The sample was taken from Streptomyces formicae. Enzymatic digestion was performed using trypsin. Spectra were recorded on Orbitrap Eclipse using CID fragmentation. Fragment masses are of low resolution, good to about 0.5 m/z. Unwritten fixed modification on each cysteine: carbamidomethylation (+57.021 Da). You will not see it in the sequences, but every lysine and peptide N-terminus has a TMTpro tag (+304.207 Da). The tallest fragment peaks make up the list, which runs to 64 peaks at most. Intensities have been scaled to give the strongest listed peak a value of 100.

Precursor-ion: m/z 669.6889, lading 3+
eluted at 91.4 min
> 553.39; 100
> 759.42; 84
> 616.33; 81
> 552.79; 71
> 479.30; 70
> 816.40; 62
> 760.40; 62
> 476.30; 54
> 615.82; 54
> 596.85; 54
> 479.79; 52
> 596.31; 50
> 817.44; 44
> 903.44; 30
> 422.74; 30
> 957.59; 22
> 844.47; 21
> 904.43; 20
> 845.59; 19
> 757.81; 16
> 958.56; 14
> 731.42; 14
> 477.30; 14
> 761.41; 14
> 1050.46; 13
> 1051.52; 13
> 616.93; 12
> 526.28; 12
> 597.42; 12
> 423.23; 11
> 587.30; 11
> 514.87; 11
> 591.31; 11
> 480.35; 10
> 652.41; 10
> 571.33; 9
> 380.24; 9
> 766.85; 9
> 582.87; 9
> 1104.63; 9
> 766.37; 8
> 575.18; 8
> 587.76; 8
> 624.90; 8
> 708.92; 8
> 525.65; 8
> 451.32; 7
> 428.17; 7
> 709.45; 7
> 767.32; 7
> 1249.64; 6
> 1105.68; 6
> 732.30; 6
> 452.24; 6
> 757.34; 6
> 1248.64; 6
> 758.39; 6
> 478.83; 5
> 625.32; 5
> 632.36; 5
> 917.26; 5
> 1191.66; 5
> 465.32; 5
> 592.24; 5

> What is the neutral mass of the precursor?
The value is 2006.045 Da, the product of (m/z − 1.00728) and 3.

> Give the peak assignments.
380.24,y7^2
422.74,b5^2
476.30,y4
477.30,y4 M+1
479.30,b6^2
525.65,y10^2
552.79,b7^2
587.30,b8-H2O^2
591.31,y5
592.24,y5 M+1
596.31,b8^2
615.82,b9-H2O^2
624.90,b9^2
632.36,b3
708.92,b11^2
731.42,b4
732.30,b4 M+1
757.34,b12-H2O^2
759.42,y7
766.85,b12^2
816.40,y8
844.47,b5
903.44,y9
904.43,y9 M+1
917.26,b15^2
957.59,b6
958.56,b6 M+1
1050.46,y10
1104.63,b7
1105.68,b7 M+1
1191.66,b8
1248.64,b9

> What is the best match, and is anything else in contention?
DPDVLLFSGPADPGFR
Match probability: 99%
Lower-ranked matches: n/a

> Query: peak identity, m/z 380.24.
What appears at m/z 380.24 is y7^2, namely the last 7 residues (PADPGFR), charge 2+.

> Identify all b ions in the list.
b3, b4, b5, b6, b7, b8, b9, b11, b12 and b15.